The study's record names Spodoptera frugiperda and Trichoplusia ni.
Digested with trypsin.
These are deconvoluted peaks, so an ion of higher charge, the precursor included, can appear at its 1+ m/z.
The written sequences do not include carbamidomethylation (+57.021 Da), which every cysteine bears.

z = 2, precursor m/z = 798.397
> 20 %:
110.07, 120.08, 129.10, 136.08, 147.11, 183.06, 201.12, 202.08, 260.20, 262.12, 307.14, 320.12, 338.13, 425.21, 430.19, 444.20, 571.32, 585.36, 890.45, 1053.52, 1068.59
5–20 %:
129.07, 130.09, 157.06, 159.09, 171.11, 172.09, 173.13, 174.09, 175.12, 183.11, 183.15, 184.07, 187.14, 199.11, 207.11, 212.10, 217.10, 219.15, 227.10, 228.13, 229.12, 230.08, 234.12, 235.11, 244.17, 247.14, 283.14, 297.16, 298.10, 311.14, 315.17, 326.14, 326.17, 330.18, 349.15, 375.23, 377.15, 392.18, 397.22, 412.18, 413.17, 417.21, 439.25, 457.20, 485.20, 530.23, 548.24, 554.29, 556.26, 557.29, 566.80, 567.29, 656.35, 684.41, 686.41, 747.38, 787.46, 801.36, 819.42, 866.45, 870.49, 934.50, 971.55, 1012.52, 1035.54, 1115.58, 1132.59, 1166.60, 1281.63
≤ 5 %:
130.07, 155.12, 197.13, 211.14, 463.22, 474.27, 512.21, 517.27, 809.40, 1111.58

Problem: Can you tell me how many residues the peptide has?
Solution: 13 residues long.

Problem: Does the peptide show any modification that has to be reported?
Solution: No, nothing to report.

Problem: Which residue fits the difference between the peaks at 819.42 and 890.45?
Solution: The separation is 71.03, consistent with alanine (A) at residue mass 71.04.

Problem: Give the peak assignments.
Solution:
147.11 y1 +K
307.14 y2 +C
444.20 y3 +H
557.29 y4 +L
656.35 y5 +V
819.42 y6 +Y
890.45 y7 +A
1053.52 y8 +Y
1166.60 y9 +L
1281.63 y10 +D
202.08 b2 +NS
315.17 b3 +L
430.19 b4 +D
129.10 y1-H2O
130.09 y1-NH3
184.07 b2-H2O
297.16 b3-H2O
412.18 b4-H2O
413.17 b4-NH3
174.09 a2
392.18 internal DLY
463.22 internal DLYA
110.07 immonium H
136.08 immonium Y

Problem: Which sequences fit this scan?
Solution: {"NSLDLYAYVLHCK": 0.99}

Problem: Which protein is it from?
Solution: Isocitrate dehydrogenase [NAD] subunit gamma, mitochondrial (LOC118280357, A0A9R0DJ47, Spodoptera frugiperda), residues 139 to 151 (shared; other genes: 1).